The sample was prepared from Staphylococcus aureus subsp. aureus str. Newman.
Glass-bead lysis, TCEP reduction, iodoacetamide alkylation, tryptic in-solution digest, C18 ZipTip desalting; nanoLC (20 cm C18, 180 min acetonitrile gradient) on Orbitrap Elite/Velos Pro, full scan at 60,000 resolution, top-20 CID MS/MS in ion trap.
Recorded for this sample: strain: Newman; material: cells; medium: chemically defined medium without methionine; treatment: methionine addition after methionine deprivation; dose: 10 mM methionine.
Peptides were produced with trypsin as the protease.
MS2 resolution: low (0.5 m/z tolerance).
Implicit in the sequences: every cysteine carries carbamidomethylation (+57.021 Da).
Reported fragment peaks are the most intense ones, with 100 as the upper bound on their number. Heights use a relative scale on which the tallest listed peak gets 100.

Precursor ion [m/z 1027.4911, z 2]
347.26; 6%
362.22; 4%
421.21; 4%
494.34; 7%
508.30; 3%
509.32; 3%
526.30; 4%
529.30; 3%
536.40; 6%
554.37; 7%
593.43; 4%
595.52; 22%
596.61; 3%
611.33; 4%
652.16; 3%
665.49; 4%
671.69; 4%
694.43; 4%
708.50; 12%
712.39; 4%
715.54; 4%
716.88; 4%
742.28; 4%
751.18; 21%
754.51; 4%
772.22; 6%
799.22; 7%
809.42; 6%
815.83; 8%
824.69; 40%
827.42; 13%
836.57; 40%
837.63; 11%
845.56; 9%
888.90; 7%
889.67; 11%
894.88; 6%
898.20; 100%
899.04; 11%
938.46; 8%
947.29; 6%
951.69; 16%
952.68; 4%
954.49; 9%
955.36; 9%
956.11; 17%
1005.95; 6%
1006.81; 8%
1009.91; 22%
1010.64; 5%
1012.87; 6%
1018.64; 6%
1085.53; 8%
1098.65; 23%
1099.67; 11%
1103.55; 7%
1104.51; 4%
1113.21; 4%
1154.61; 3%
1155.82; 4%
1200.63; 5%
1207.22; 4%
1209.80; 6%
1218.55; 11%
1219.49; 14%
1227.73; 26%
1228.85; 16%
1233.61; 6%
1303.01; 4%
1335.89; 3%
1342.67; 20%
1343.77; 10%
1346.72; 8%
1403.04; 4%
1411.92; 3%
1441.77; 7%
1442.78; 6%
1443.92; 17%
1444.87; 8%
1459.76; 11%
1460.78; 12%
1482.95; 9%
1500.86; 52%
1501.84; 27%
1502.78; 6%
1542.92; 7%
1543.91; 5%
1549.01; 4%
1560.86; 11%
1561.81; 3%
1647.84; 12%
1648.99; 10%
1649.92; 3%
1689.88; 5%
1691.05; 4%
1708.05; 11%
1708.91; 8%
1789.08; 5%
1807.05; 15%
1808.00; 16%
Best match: SGDFFGTDEFDKITFVTK
Conf.: confident, 99%
Competing matches: n/a
PTMs: none; Matched intensity: 73%; Bond coverage: 15 of 17; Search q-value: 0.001; Organism: Staphylococcus aureus
What each peak is: 347.26 = y3, 494.34 = y4, 526.30 = a5, 536.40 = b5-H2O, 554.37 = b5, 593.43 = b6-H2O, 595.52 = y5, 596.61 = y5+i, 611.33 = b6, 694.43 = b7-H2O, 708.50 = y6, 712.39 = b7, 751.18 = y13²⁺, 809.42 = b8-H2O, 824.69 = y14²⁺, 827.42 = b8, 836.57 = y7, 837.63 = y7+i, 898.20 = y15²⁺, 938.46 = b9-H2O, 951.69 = y8, 952.68 = y8+i, 954.49 = b17²⁺, 1018.64 = precursor-H2O²⁺, 1085.53 = b10-H2O, 1098.65 = y9, 1099.67 = y9+i, 1103.55 = b10, 1104.51 = b10+i, 1200.63 = b11-H2O, 1209.80 = y10-H2O, 1218.55 = b11, 1227.73 = y10, 1228.85 = y10+i, 1342.67 = y11, 1343.77 = y11+i, 1346.72 = b12, 1441.77 = b13-H2O, 1443.92 = y12, 1444.87 = y12+i, 1459.76 = b13, 1460.78 = b13+i, 1482.95 = y13-H2O, 1500.86 = y13, 1501.84 = y13+i, 1560.86 = b14, 1561.81 = b14+i, 1647.84 = y14, 1648.99 = y14+i, 1689.88 = b15-H2O, 1691.05 = b15-H2O+i, 1708.05 = b15, 1708.91 = b15+i, 1807.05 = b16, 1808.00 = b16+i